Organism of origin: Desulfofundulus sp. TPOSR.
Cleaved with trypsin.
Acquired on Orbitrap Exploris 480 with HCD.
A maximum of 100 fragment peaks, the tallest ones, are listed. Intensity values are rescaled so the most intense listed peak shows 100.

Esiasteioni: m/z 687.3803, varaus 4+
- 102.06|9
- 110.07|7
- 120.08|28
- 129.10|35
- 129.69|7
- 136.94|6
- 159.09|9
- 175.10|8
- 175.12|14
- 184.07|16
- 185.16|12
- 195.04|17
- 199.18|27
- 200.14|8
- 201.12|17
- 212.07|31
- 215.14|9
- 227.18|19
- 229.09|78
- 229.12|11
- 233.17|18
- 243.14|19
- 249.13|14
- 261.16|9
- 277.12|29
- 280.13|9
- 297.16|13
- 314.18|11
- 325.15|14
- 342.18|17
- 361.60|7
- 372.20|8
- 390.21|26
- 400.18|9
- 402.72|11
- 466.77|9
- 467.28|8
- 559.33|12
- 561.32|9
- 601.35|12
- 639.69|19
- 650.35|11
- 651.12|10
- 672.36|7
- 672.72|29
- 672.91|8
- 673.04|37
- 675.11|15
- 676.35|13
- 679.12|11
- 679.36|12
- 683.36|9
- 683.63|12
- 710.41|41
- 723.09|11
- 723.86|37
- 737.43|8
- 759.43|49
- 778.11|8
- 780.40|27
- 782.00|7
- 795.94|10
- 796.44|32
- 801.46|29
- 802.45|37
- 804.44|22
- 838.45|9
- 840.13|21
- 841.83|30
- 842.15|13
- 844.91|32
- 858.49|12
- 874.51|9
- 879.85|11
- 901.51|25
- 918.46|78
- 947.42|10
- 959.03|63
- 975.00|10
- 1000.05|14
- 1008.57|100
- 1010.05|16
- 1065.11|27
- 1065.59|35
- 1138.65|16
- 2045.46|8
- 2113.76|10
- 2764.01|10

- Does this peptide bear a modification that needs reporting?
  No, none to report.

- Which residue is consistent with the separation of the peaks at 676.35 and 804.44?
  The distance between the peaks is 128.09, which fits the residue mass of lysine (K), 128.09.

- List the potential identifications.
  NNIEFIVDSLEKVEALKKDLWSR
Confidence: very high, 99%
Also possible: nothing close

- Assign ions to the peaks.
  102.06 -> E immonium | 120.08 -> F immonium | 159.09 -> W immonium | 175.12 -> y1 | 201.12 -> internal SL | 212.07 -> b2-NH3 | 215.14 -> internal IE-CO | 229.09 -> b2 | 229.12 -> internal VE | 233.17 -> internal FI-CO | 243.14 -> internal IE | 249.13 -> internal EF-CO | 261.16 -> internal FI | 277.12 -> internal EF | 314.18 -> a3 | 325.15 -> b3-NH3 | 342.18 -> b3 | 372.20 -> internal IEF-H2O | 390.21 -> internal IEF | 402.72 -> y6^2 | 466.77 -> y7^2 | 561.32 -> y4 | 601.35 -> y15^3 | 639.69 -> y16^3 | 672.72 -> y17^3 | 676.35 -> y5 | 710.41 -> y18^3 | 759.43 -> y19^3 | 801.46 -> y13^2 | 802.45 -> y20^3 | 804.44 -> y6 | 840.13 -> y21^3 | 901.51 -> y15^2 | 959.03 -> y16^2 | 1000.05 -> y17-NH3^2 | 1008.57 -> y17^2 | 1065.11 -> y18^2 | 1138.65 -> y19^2

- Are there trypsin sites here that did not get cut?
  3 skipped, after K12, K17 and K18.

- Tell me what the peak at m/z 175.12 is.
  It is y1 at m/z 175.12: the last residue (R), charge 1+.

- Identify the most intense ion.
  At m/z 1008.57 the ion is y17^2, which denotes the last 17 residues (VDSLEKVEALKKDLWSR), charge 2+.